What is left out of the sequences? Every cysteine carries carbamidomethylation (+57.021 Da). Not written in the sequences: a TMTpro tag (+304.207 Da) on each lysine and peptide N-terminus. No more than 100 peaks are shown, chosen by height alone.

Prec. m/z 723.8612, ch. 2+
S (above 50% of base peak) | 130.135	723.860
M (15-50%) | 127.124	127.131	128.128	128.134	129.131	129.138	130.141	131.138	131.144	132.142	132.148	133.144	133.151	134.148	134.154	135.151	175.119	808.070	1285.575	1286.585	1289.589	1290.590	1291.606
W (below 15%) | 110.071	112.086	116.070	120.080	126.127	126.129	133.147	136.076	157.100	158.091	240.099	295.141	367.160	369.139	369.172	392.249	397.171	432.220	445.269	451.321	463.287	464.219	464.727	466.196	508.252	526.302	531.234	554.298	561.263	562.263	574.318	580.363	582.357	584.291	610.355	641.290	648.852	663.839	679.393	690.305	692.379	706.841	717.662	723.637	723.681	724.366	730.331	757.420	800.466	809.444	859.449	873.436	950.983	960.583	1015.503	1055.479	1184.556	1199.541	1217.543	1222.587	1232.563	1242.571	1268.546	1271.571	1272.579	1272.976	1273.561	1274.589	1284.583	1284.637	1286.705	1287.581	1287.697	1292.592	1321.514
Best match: SAFFEEQER
Confidence: 0.99
Molecular formula: C58[13C]7H96N14[15N]2O21 | Precursor error: -2.3 ppm | Matched intensity: 66% | Bond coverage: 7 of 8 | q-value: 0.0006 | Source protein: Stonin-2 (STON2, Q8WXE9) | Position in protein: 332-340 | Observed mass: 1445.708 Da | Specificity: one end was not made by the enzyme | Residues whose order the peaks leave open: Q7-E8
Fragment matches: parent^2 723.860, reporter ion 130.135, reporter ion 133.151, reporter ion 135.151, reporter ion 128.128, reporter ion 134.148, reporter ion 127.131, reporter ion 130.141, reporter ion 129.131, y1 175.119, reporter ion 127.124, reporter ion 132.148, reporter ion 129.138, reporter ion 132.142, reporter ion 131.138, reporter ion 134.154, reporter ion 128.134, reporter ion 131.144, reporter ion 133.144, reporter ion 126.127, y3 432.220, b1 392.249, reporter ion 126.129, y4 561.263, y8 1055.479, y1-17 158.091, b6 1015.503, reporter ion 133.147, b2-18 445.269, a3 582.357, b4 757.420, R-17 immonium 112.086, y5 690.305, b3 610.355, b2 463.287, y4 iso1 562.263, F immonium 120.080, parent^2 iso1 724.366

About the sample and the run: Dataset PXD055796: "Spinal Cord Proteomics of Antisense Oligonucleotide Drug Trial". The sample was sourced from Homo sapiens. Digestion was done with trypsin. The fragmentation method was HCD, and the measurements were made on Orbitrap Astral.